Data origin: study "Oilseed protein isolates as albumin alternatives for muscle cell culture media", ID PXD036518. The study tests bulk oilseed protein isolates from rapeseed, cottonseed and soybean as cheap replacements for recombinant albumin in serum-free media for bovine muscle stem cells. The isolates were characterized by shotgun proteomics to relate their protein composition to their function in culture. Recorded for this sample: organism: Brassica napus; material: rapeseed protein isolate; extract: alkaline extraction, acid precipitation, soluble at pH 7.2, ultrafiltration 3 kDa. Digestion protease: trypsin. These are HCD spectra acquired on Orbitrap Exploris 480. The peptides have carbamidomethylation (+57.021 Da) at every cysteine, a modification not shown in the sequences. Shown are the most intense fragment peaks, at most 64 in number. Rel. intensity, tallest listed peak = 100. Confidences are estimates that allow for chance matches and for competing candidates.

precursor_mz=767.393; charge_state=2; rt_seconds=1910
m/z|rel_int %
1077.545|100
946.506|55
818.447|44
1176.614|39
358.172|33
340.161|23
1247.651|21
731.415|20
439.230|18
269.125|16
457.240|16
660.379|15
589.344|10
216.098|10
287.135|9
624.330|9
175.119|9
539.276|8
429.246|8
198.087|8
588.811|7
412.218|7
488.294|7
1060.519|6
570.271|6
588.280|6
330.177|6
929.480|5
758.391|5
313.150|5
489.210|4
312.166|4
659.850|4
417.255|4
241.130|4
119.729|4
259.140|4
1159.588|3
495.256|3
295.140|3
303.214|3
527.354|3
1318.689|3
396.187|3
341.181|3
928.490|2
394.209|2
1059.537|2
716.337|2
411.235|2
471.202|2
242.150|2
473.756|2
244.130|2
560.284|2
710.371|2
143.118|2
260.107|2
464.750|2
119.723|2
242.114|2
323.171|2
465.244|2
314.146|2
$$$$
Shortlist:
1. GGTAAVMQSAATANKR (very strong)
PTMs: none; Formula: C61H108N22O22S; Explained intensity: 91%; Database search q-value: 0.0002; Stretches of unproven order: none
Interpreted peaks: 1077.545 is y10, 946.506 is y9, 818.447 is y8, 1176.614 is y11, 358.172 is b5, 340.161 is b5-H2O, 1247.651 is y12, 731.415 is y7, 439.230 is b6-H2O, 269.125 is b4-H2O, 457.240 is b6, 660.379 is y6, 589.344 is y5, 216.098 is b3, 287.135 is b4, 624.330 is y12^2, 175.119 is y1, 539.276 is y10^2, 429.246 is a6, 198.087 is b3-H2O, 588.811 is y11^2, 488.294 is y4, 1060.519 is y10-NH3, 570.271 is b7-H2O, 588.280 is b7, 330.177 is a5, 929.480 is y9-NH3, 758.391 is p-H2O^2, 659.850 is y13^2, 417.255 is y3, 259.140 is a4, 1159.588 is y11-NH3, 303.214 is y2, 1318.689 is y13, 928.490 is y9-H2O, 1059.537 is y10-H2O, 716.337 is b8, 242.150 is internal AAV, 473.756 is y9^2, 244.130 is internal TAA, 560.284 is a7, 710.371 is y14^2, 260.107 is internal MQ, 464.750 is y9-H2O^2, 465.244 is y9-NH3^2